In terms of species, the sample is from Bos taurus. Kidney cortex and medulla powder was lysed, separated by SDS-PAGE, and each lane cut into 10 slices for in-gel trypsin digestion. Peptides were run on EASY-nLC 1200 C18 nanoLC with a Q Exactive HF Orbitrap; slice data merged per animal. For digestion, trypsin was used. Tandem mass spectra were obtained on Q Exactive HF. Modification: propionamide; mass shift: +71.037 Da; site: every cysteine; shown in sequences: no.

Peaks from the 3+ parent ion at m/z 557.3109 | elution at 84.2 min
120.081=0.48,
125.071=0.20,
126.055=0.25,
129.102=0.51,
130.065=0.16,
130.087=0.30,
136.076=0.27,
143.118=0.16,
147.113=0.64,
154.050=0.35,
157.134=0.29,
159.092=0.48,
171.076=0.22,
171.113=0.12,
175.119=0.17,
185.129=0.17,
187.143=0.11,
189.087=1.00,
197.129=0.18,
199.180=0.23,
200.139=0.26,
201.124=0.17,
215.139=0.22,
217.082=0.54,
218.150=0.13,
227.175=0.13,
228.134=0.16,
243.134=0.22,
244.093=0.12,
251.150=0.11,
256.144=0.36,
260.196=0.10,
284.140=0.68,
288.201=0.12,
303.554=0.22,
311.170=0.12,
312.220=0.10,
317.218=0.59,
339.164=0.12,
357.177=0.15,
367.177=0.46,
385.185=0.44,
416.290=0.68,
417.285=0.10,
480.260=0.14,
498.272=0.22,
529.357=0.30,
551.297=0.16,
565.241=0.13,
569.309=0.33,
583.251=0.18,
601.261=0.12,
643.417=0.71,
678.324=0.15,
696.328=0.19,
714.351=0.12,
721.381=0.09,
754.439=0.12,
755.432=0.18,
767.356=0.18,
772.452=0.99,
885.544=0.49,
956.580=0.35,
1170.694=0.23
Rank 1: SEPWTLALENIVGIK
Probability: 99%
Elemental formula: C77H124N18O23
Calculated mass: 1668.9087 Da
Precursor error: +1.3 ppm
Matched intensity: 75%
Cleavages seen: 11 of 14
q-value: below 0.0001
Measured neutral mass: 1668.911 Da
Residues the ladder does not order: S1-E2, P3-W4, N10-I11
Peak identities: 189.087 is a2; 772.452 is y7; 643.417 is y6; 416.290 is y4; 284.140 is PW internal; 147.113 is y1; 317.218 is y3; 217.082 is b2; 129.102 is y1-H2O; 885.544 is y8; 159.092 is immonium W; 367.177 is PWT-H2O internal; 385.185 is PWT internal; 256.144 is PW-CO internal; 956.580 is y9; 569.309 is PWTLA internal; 130.087 is y1-NH3; 157.134 is LA-CO internal; 200.139 is NI-CO internal; 1170.694 is y11; 243.134 is LE internal; 215.139 is TL internal; 498.272 is PWTL internal; 696.328 is b6-H2O; 583.251 is b5-H2O; 197.129 is TL-H2O internal; 755.432 is y7-NH3; 185.129 is LA internal; 143.118 is GI-CO internal; 228.134 is NI internal; 551.297 is precursor-H2O+++; 357.177 is LEN internal; 754.439 is y7-H2O; 171.113 is GI internal; 244.093 is EN internal; 714.351 is b6; 339.164 is LEN-H2O internal; 601.261 is b5; 187.143 is TL-CO internal; 260.196 is y2